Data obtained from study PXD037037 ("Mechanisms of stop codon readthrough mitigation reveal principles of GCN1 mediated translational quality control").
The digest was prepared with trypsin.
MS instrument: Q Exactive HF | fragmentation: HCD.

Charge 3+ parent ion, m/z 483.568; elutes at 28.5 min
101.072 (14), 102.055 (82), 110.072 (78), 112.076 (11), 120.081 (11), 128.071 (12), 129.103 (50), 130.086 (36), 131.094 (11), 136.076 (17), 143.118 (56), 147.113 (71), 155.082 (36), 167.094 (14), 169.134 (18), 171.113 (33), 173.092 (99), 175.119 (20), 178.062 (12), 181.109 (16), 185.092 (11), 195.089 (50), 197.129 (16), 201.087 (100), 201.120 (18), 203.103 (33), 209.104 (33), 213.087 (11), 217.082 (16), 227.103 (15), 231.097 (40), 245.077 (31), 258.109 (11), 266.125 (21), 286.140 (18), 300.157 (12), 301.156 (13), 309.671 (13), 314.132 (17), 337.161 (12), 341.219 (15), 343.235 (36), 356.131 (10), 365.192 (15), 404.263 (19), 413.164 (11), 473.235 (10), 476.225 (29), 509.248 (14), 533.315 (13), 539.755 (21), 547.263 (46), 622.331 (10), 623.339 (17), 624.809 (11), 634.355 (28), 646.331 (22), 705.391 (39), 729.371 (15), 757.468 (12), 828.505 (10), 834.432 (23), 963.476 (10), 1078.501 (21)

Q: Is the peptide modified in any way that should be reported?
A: Nope.

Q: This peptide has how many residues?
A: 13 residues long.

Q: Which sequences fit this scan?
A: AEGLDEEATETRK (confidence 99%)

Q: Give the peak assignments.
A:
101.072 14 ?
102.055 82 imm. E
110.072 78 ?
112.076 11 ?
120.081 11 ?
128.071 12 ?
129.103 50 y1-H2O
130.086 36 y1-NH3
131.094 11 ?
136.076 17 ?
143.118 56 ?
147.113 71 y1
155.082 36 ?
167.094 14 ?
169.134 18 ?
171.113 33 ?
173.092 99 a2
175.119 20 ?
178.062 12 ?
181.109 16 ?
185.092 11 ?
195.089 50 ?
197.129 16 ?
201.087 100 b2
201.120 18 ?
203.103 33 ?
209.104 33 ?
213.087 11 ?
217.082 16 ?
227.103 15 ?
231.097 40 ?
245.077 31 ?
258.109 11 b3
266.125 21 ?
286.140 18 internal GLD
300.157 12 internal EGL
301.156 13 ?
309.671 13 ?
314.132 17 ?
337.161 12 ?
341.219 15 ?
343.235 36 ?
356.131 10 ?
365.192 15 ?
404.263 19 y3
413.164 11 ?
473.235 10 y8-H2O++
476.225 29 ?
509.248 14 ?
533.315 13 ?
539.755 21 y9++
547.263 46 ?
622.331 10 ?
623.339 17 ?
624.809 11 y11++
634.355 28 y5
646.331 22 ?
705.391 39 y6
729.371 15 ?
757.468 12 ?
828.505 10 ?
834.432 23 y7
963.476 10 y8
1078.501 21 y9

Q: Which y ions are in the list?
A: y1, y3, y5, y6, y7, y8, y9 and y11.

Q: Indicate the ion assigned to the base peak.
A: The peak at m/z 201.087 is the ion b2, which here means the first 2 residues (AE), charge 1+.